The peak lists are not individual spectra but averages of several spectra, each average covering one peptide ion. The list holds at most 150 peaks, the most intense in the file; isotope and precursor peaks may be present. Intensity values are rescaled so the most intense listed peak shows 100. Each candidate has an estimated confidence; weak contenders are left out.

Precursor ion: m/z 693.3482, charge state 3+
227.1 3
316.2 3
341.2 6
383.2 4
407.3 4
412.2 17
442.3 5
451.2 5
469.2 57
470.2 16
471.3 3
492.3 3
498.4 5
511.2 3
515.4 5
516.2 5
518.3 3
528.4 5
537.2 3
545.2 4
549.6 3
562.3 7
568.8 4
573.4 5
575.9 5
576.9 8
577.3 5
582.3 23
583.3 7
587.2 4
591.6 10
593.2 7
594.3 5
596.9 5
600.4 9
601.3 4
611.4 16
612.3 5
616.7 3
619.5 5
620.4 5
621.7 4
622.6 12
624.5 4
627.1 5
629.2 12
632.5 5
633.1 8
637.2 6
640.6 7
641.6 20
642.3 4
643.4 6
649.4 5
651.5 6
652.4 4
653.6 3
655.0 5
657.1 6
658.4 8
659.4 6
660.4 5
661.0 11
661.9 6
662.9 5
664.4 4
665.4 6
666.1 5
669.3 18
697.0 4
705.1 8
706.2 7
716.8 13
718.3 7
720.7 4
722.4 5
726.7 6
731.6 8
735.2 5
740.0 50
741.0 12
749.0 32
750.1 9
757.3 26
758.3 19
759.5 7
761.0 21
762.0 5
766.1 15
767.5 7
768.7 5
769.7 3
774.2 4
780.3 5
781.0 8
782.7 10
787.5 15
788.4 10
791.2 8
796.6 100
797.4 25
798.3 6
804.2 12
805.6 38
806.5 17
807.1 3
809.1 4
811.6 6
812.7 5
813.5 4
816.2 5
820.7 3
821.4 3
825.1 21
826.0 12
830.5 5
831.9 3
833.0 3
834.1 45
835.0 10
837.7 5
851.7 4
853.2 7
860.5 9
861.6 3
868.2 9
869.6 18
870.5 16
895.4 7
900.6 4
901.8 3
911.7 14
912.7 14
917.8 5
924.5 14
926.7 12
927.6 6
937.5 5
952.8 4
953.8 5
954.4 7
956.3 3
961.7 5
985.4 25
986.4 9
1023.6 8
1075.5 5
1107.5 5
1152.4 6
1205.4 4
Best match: SAFVHPTAIVEEGASIGANAH 99%
Modifications: none; Formula: C91H140N26O30; Monoisotopic mass: 2077.0229 Da; Explained intensity: 40%; Bonds covered: 10 of 20; From protein: Acyl-[acyl-carrier-protein]--UDP-N-acetylglucosamine O-acyltransferase (lpxA, P0A722); Protein positions: 5-25; Order not shown by the fragments: S1-I9, G13-A14, A20-H21
Peak assignments: 227.1 y2, 341.2 y3, 412.2 y4, 469.2 y5, 470.2 y5 M+1, 576.9 b11²⁺, 582.3 y6, 583.3 y6 M+1, 641.6 b12²⁺, 661.0 b13-H2O²⁺ or y14-H2O²⁺, 669.3 y7, 740.0 b15-H2O²⁺, 749.0 b15²⁺, 796.6 b16-H2O²⁺, 797.4 y9, 798.3 y9 M+1, 805.6 b16²⁺, 825.1 b17-H2O²⁺, 834.1 b17²⁺, 860.5 b18-H2O²⁺, 869.6 b18²⁺, 924.5 b9, 926.7 b19²⁺, 1023.6 b10

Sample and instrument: Species of origin: Escherichia coli. Frag. method: CID. MS2 resolution: low (0.5 m/z tolerance).